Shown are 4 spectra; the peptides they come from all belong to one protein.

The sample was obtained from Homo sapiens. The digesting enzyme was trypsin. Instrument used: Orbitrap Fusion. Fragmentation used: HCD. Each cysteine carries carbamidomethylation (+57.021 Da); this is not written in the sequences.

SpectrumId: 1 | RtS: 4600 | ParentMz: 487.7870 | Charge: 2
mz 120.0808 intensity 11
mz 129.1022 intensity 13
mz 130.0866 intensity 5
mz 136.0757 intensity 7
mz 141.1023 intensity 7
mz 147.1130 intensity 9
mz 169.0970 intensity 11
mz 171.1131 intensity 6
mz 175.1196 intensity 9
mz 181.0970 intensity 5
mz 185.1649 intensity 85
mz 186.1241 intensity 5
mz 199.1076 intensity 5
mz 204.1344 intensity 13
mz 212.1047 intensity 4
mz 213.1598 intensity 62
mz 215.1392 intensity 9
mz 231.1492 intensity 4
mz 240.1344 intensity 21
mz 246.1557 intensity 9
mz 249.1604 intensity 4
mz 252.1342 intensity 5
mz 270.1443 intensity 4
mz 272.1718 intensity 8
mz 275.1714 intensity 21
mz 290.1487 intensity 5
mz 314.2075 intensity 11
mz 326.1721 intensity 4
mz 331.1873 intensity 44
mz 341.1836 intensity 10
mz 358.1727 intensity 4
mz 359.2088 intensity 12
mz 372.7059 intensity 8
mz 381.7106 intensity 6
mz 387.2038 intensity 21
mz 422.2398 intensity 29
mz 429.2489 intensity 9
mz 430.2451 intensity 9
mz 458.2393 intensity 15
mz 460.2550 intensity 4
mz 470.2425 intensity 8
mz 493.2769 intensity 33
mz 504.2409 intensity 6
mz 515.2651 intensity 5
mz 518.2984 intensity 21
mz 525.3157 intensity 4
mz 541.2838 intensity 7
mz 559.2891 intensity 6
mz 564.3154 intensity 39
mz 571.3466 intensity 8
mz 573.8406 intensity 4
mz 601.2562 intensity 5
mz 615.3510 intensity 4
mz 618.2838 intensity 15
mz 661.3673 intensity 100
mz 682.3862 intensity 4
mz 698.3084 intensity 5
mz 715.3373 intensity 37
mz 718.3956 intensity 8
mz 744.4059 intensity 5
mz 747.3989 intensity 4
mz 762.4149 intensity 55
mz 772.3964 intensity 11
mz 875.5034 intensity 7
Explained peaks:
* 147.1130 = y1+
* 204.1344 = y2+
* 275.1714 = y3+
* 422.2398 = y4+
* 493.2769 = y5+
* 564.3154 = y6+
* 661.3673 = y7+
* 331.1873 = y7++
* 762.4149 = y8+
* 381.7106 = y8++
* 875.5034 = y9+
* 213.1598 = b2+
* 314.2075 = b3+
* 129.1022 = y1-H2O+
* 130.0866 = y1-NH3+
* 186.1241 = y2-H2O+
* 744.4059 = y8-H2O+
* 372.7059 = y8-H2O++
* 429.2489 = y9-H2O++
* 682.3862 = b7-H2O+
* 185.1649 = a2+
* 141.1023 = int. PA-CO
* 169.0970 = int. PA
* 171.1131 = int. TP-CO
* 181.0970 = int. TP-H2O
* 199.1076 = int. TP
* 215.1392 = int. LT
* 240.1344 = int. PAA
* 252.1342 = int. TPA-H2O
* 270.1443 = int. TPA
* 290.1487 = int. AAF
* 341.1836 = int. TPAA
* 387.2038 = int. PAAF
* 458.2393 = int. PAAFA
* 515.2651 = int. PAAFAG
* 120.0808 = imm(F)
Proposed sequence: VLTPAAFAGK
Estimated confidence: 99%

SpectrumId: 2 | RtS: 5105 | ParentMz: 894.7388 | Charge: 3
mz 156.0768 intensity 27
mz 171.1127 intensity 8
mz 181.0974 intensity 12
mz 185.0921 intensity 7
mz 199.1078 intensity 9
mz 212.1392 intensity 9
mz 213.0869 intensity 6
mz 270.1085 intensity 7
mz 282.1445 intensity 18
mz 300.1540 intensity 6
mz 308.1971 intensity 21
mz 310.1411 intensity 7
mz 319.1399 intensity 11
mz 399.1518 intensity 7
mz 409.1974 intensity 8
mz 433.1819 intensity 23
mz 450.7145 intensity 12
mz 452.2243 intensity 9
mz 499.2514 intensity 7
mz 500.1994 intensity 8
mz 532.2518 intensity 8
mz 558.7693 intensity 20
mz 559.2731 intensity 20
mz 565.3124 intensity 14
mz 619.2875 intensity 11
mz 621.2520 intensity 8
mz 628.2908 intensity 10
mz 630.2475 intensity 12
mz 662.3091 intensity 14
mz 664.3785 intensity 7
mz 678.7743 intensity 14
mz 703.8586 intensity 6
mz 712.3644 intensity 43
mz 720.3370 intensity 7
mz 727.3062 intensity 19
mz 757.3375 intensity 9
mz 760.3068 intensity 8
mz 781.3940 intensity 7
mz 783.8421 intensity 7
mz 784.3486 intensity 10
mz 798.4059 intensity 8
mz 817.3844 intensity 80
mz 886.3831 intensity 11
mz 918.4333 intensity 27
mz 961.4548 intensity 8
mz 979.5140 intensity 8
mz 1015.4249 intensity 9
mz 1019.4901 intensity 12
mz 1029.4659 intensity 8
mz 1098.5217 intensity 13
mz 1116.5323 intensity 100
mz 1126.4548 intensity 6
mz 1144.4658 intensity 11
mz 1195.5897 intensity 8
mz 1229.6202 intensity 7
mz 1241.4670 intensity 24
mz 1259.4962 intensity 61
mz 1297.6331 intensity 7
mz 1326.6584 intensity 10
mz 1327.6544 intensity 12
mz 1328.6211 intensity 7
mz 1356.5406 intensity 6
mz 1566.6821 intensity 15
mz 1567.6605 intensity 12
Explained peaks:
* 156.0768 = y1+
* 319.1399 = y2+
* 433.1819 = y3+
* 532.2518 = y4+
* 619.2875 = y5+
* 310.1411 = y5++
* 720.3370 = y6+
* 817.3844 = y7+
* 409.1974 = y7++
* 918.4333 = y8+
* 1019.4901 = y9+
* 1116.5323 = y10+
* 558.7693 = y10++
* 1229.6202 = y11+
* 1326.6584 = y12+
* 712.3644 = y13++
* 270.1085 = b3+
* 399.1518 = b4+
* 500.1994 = b5+
* 628.2908 = b6+
* 757.3375 = b7+
* 886.3831 = b8+
* 1015.4249 = b9+
* 1144.4658 = b10+
* 1259.4962 = b11+
* 630.2475 = b11++
* 1356.5406 = b12+
* 678.7743 = b12++
* 727.3062 = b13++
* 1566.6821 = b14+
* 783.8421 = b14++
* 450.7145 = y8-H2O++
* 1098.5217 = y10-H2O+
* 703.8586 = y13-NH3++
* 1126.4548 = b10-H2O+
* 1241.4670 = b11-H2O+
* 621.2520 = b11-H2O++
* 171.1127 = int. PT-CO
* 181.0974 = int. PT-H2O
* 185.0921 = int. PD-CO
* 199.1078 = int. PT
* 213.0869 = int. PD
* 282.1445 = int. PTT-H2O
* 300.1540 = int. PTT
* 308.1971 = int. PPL
* 499.2514 = int. PTSVN
* 559.2731 = y10++ iso1
* 784.3486 = b14++ iso1
* 1327.6544 = y12+ iso1
Proposed sequence: GPDETKEEEEDPPLPTTPTSVNYH
Estimated confidence: 99%

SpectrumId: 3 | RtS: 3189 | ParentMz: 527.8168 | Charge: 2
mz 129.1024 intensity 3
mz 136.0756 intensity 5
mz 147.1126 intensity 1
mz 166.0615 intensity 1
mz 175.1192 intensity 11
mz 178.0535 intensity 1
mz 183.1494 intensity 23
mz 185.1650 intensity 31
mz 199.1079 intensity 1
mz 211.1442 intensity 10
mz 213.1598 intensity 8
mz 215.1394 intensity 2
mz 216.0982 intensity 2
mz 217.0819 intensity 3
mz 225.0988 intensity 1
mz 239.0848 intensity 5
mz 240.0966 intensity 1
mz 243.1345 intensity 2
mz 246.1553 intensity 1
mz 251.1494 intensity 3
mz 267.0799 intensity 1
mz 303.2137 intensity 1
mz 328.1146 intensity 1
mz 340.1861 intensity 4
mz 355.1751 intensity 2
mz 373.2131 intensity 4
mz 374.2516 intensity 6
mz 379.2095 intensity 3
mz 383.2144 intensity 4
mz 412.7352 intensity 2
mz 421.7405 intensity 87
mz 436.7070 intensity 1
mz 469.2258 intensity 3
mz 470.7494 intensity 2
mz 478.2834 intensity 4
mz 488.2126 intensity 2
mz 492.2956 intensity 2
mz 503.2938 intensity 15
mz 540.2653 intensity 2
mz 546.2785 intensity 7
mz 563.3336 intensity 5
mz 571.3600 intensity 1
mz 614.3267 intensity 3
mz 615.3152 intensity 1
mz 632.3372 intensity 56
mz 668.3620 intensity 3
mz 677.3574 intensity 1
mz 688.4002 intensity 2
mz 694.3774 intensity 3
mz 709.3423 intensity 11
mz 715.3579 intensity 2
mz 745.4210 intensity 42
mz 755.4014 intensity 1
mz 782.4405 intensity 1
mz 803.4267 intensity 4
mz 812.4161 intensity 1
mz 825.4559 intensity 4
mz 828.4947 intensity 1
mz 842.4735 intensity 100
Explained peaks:
* 175.1192 = y1+
* 303.2137 = y2+
* 374.2516 = y3+
* 503.2938 = y4+
* 632.3372 = y5+
* 745.4210 = y6+
* 373.2131 = y6++
* 842.4735 = y7+
* 421.7405 = y7++
* 478.2834 = y8++
* 213.1598 = b2+
* 614.3267 = y5-H2O+
* 615.3152 = y5-NH3+
* 412.7352 = y7-H2O++
* 185.1650 = a2+
* 183.1494 = int. LP-CO
* 211.1442 = int. LP
* 215.1394 = int. LE-CO
* 243.1345 = int. LE
* 340.1861 = int. PLE
* 540.2653 = int. PLEEA
* 668.3620 = int. PLEEAK
Proposed sequence: VLPLEEAKR
Estimated confidence: 99%

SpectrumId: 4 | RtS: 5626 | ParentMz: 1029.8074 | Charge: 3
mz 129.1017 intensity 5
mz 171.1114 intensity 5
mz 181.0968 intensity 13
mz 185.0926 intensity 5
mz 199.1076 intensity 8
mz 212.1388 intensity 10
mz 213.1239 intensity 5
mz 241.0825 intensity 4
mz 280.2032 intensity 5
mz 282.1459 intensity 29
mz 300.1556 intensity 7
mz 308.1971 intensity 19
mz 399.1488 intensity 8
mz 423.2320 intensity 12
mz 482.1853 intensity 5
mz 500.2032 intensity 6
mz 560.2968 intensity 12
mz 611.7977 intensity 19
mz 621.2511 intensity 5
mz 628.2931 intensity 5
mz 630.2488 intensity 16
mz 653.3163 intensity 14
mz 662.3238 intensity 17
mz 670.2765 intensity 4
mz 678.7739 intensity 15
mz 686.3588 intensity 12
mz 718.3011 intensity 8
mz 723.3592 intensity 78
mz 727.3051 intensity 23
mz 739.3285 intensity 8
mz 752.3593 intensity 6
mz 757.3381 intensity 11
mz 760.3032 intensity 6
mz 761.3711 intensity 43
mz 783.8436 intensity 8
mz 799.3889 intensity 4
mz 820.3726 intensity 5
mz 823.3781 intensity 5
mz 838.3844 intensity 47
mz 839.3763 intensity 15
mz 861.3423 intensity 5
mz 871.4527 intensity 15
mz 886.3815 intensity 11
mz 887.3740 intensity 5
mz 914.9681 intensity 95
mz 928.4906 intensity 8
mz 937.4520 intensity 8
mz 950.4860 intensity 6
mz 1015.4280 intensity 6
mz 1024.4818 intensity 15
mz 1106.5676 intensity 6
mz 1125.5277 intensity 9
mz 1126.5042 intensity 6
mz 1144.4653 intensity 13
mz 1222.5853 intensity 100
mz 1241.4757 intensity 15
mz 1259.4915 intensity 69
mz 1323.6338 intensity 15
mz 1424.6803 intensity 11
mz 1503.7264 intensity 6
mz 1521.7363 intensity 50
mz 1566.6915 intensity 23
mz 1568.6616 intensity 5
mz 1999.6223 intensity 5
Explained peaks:
* 423.2320 = y3+
* 560.2968 = y4+
* 723.3592 = y5+
* 838.3844 = y6+
* 937.4520 = y7+
* 1024.4818 = y8+
* 1125.5277 = y9+
* 1222.5853 = y10+
* 611.7977 = y10++
* 1323.6338 = y11+
* 662.3238 = y11++
* 1424.6803 = y12+
* 1521.7363 = y13+
* 761.3711 = y13++
* 914.9681 = y16++
* 399.1488 = b4+
* 500.2032 = b5+
* 628.2931 = b6+
* 757.3381 = b7+
* 886.3815 = b8+
* 1015.4280 = b9+
* 1144.4653 = b10+
* 1259.4915 = b11+
* 630.2488 = b11++
* 678.7739 = b12++
* 727.3051 = b13++
* 1566.6915 = b14+
* 783.8436 = b14++
* 820.3726 = y6-H2O+
* 653.3163 = y11-H2O++
* 1503.7264 = y13-H2O+
* 752.3593 = y13-H2O++
* 482.1853 = b5-H2O+
* 739.3285 = b7-H2O+
* 1241.4757 = b11-H2O+
* 621.2511 = b11-H2O++
* 718.3011 = b13-H2O++
* 171.1114 = int. PT-CO
* 181.0968 = int. PT-H2O
* 199.1076 = int. PT
* 282.1459 = int. PTT-H2O
* 300.1556 = int. PTT
* 308.1971 = int. PPL
Proposed sequence: GPDETKEEEEDPPLPTTPTSVN(+0.98)YHFTR
Estimated confidence: 99%

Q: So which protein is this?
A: S-adenosylmethionine-dependent nucleotide dehydratase RSAD2 (RSAD2, Q8WXG1).

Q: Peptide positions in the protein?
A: VLTPAAFAGK (3-12), GPDETKEEEEDPPLPTTPTSVNYH (55-78), GPDETKEEEEDPPLPTTPTSVNYHFTR (55-81), VLPLEEAKR (99-107).

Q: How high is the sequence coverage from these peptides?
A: The peptides include 46 of the 361 residues of the protein (13%).